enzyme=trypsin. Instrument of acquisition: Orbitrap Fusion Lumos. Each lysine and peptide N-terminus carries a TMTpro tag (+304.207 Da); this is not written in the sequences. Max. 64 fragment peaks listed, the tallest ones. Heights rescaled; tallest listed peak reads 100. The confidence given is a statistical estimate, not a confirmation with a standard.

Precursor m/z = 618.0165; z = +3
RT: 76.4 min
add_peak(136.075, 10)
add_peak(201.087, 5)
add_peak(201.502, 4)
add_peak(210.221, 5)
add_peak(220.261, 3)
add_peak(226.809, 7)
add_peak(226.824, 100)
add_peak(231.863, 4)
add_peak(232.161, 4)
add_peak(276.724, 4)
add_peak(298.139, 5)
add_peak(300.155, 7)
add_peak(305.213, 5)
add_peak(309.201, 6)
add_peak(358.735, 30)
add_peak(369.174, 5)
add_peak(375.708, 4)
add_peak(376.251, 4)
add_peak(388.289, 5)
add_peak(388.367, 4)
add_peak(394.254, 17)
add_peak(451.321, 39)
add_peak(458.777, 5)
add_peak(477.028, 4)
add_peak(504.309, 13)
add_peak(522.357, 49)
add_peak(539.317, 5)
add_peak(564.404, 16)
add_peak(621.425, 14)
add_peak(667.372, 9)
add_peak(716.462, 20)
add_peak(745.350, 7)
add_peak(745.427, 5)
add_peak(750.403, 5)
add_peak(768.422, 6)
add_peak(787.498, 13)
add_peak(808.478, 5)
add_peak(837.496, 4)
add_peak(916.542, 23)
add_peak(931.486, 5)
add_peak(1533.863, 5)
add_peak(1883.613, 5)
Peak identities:
m/z 451.321: y(1) +K
m/z 564.404: y(2) +L
m/z 808.478: y(4) +DE
m/z 376.251: b(1) +A
m/z 539.317: b(2) +Y
m/z 667.372: b(3) +Q
m/z 768.422: b(4) +T
m/z 931.486: b(5) +Y
m/z 136.075: imm(Y)
m/z 305.213: whole tag
ID: AYQTYIDELK
Est. probability: 99%
PTMs: only the fixed ones; Theoretical neutral mass: 1851.0275 Da; Precursor error: +0.1 ppm; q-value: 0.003; Measured neutral mass: 1851.028 Da; Order not fixed by the main ion series: D7-E8
Probably mixed in: QAIVAEVSEVAK, 3+, precursor 618.04. Ions: b(2) 504.309, y(2) 522.357, y(3) 621.425, b(4) 716.462, b(5) 787.498, y(5) 837.496, b(6) 916.542